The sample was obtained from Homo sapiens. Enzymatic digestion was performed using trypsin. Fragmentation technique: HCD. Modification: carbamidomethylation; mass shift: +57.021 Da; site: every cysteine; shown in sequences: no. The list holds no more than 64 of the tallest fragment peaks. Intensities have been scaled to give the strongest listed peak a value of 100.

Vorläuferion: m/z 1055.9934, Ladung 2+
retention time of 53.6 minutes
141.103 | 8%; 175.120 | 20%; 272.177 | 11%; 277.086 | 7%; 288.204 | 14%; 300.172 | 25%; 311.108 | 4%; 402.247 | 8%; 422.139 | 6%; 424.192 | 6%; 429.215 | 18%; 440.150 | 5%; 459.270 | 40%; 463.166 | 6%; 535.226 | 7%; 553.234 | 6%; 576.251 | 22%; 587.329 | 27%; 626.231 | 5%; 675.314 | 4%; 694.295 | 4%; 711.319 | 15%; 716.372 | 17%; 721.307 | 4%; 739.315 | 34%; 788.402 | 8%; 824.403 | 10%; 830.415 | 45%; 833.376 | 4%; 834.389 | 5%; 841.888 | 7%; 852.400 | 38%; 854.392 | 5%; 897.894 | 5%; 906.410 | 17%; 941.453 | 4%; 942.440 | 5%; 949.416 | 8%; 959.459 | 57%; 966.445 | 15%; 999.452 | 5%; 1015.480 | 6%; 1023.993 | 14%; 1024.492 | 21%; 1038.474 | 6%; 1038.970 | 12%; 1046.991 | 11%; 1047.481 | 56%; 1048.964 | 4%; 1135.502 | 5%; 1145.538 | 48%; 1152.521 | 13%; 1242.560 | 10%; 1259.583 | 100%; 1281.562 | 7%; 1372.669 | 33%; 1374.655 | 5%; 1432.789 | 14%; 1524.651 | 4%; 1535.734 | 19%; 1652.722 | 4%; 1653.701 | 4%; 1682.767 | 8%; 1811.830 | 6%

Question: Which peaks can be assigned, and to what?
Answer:
y1+ 175.120
y2+ 288.204
y3+ 402.247
y4+ 459.270
y5+ 587.329
y6+ 716.372
y7+ 830.415
y8+ 959.459
y9+ 1145.538
y10+ 1259.583
y11+ 1372.669
y12+ 1535.734
y13+ 1682.767
y13++ 841.888
y14++ 906.410
y15++ 999.452
b2+ 300.172
b3+ 429.215
b4+ 576.251
b5+ 739.315
b6+ 852.400
b7+ 966.445
b8+ 1152.521
b9+ 1281.562
b11+ 1524.651
b12+ 1652.722
y8-H2O+ 941.453
y8-NH3+ 942.440
y10-NH3+ 1242.560
y13-NH3++ 833.376
y14-NH3++ 897.894
b5-CH4SO+ 675.314
b5-H2O+ 721.307
b6-CH4SO+ 788.402
b6-H2O+ 834.389
b7-NH3+ 949.416
b8-NH3+ 1135.502
a2+ 272.177
a5+ 711.319
a6+ 824.403
parent-CH4SO++ 1023.993
parent-H2O++ 1046.991
parent-NH3++ 1047.481
EM[+15.9949] internal 277.086
M[+15.9949]Y internal 311.108
EM[+15.9949]Y-H2O internal 422.139
M[+15.9949]YI internal 424.192
EM[+15.9949]Y internal 440.150
WEM[+15.9949] internal 463.166
EM[+15.9949]YI internal 553.234
WEM[+15.9949]Y internal 626.231
parent-CH4SO++ iso1 1024.492

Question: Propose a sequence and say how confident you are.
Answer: LWEM[+15.9949]YINWENEQGNLR
ID confidence: confident

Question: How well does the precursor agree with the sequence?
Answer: Calculated m/z 1055.9862 implies an error of +6.8 ppm.

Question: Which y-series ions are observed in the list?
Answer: y1, y2, y3, y4, y5, y6, y7, y8, y9, y10, y11, y12, y13, y14 and y15.